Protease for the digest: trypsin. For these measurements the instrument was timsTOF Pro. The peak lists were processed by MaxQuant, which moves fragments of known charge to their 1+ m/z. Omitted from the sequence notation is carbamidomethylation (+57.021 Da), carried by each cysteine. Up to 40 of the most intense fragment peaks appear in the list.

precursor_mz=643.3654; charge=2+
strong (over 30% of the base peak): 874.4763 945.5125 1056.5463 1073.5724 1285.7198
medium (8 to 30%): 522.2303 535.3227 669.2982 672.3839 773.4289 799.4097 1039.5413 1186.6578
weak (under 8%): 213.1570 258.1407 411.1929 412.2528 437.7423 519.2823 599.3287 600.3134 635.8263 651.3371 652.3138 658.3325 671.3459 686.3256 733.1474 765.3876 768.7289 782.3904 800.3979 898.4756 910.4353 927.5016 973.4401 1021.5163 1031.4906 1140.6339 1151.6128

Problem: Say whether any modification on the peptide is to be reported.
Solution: No, none.

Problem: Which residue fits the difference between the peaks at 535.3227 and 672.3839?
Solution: The step is 137.0612; histidine (H) has residue mass 137.0589 and matches it.

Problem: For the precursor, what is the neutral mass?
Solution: It is 1284.716 Da, since (m/z − 1.00728) × 2 gives that value.

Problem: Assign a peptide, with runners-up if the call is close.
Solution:
* VIQATTHFLQK (near certain, 99%)

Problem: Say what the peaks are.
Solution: 213.1570 (b2); 412.2528 (b4); 437.7423 (y7++); 535.3227 (y4); 672.3839 (y5); 773.4289 (y6); 874.4763 (y7); 898.4756 (b8); 927.5016 (y8-H2O); 945.5125 (y8); 1056.5463 (y9-NH3); 1073.5724 (y9); 1186.6578 (y10); 1285.7198 (p)

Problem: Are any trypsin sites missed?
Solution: Zero.

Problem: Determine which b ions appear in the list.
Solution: b2, b4 and b8.

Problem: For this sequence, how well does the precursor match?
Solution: The mass error is -2.2 ppm, as the calculated m/z is 643.3668.

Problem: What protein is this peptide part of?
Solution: Protein farnesyltransferase subunit beta (Fntb, Q8K2I1), residues 408 to 418.